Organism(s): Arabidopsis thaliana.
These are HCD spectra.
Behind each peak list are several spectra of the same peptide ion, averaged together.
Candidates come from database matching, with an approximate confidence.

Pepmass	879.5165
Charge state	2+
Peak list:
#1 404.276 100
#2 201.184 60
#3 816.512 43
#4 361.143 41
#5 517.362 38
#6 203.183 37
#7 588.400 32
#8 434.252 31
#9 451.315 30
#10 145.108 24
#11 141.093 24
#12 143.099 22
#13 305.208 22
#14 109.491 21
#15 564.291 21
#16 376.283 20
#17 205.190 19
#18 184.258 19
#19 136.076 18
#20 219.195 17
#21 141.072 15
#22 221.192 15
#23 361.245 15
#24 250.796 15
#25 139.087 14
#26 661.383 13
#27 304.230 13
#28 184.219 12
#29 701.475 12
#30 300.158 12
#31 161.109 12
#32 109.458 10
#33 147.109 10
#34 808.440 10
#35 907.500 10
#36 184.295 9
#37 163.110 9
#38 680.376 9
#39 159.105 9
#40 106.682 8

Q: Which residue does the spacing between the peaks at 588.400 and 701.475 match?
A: The spacing of 113.075 matches leucine or isoleucine (L/I), whose residue mass is 113.084.

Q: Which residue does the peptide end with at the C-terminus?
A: K = lysine.

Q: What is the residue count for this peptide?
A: It has 10 residues.

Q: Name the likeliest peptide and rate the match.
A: [+304.2054]-VLALDVYNDK[+304.2054] [99%]

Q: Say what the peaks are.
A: immonium Y (136.076), internal-ALD (300.158), tag ion (305.208), a(1) (376.283), b(1) (404.276), y(1) (451.315), b(2) (517.362), b(3) (588.400), y(3) (680.376), b(4) (701.475), b(5) (816.512)

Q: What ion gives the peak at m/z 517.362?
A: That peak, m/z 517.362, is b(2): the first 2 residues (VL), charge 1+.

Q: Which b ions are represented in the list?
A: b1, b2, b3, b4 and b5.